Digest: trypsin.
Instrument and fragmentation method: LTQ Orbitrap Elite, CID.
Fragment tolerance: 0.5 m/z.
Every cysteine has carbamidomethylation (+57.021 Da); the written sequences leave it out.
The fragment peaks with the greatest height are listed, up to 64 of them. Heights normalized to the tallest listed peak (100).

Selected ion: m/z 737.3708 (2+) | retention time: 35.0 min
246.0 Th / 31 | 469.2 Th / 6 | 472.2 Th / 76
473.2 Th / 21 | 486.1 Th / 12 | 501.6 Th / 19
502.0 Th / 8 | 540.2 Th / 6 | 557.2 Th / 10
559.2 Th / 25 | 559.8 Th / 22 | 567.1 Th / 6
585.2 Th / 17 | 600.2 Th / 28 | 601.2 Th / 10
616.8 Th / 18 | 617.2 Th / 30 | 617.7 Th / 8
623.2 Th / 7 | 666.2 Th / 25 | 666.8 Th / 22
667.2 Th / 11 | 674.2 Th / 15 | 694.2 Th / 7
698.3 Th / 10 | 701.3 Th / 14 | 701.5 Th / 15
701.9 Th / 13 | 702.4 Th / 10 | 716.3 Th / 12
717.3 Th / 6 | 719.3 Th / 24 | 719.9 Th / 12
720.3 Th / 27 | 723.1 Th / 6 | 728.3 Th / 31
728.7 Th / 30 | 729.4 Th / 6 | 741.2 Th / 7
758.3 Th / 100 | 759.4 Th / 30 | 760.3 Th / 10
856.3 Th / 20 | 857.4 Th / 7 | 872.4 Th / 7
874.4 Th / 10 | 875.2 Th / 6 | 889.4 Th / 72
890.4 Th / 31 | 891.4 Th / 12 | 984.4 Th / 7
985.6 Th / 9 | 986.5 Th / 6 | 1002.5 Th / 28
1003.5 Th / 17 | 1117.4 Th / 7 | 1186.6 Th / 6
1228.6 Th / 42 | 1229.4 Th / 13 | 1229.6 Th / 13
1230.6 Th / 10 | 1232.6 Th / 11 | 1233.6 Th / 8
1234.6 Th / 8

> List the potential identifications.
AAVDDLMGTKPEAR
Chance of being right: 99%
Runners-up: nothing close

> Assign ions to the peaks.
  246.0 y2+
  472.2 y4+ or b5+
  501.6 y9++ or b10++
  557.2 a6+
  559.2 y10++
  567.1 b6-H2O+
  585.2 b6+
  600.2 y5+
  601.2 y5+ isotope
  616.8 y11++
  666.2 y12++
  698.3 b7-H2O+
  701.3 y6+
  701.9 y13++
  716.3 b7+
  717.3 b7+ isotope
  728.3 parent-H2O++
  758.3 y7+
  759.4 y7+ isotope
  856.3 b9-H2O+
  857.4 b9-H2O+ isotope
  872.4 y8-NH3+
  874.4 b9+
  875.2 b9+ isotope
  889.4 y8+
  890.4 y8+ isotope
  1002.5 y9+ or b10+
  1117.4 y10+
  1228.6 b12+
  1229.4 b12+ isotope
  1232.6 y11+
  1233.6 y11+ isotope

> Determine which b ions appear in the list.
b6, b7, b9 and b12.

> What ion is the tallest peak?
The peak at m/z 758.3 comes from y7+, that is, the last 7 residues (GTKPEAR), charge 1+.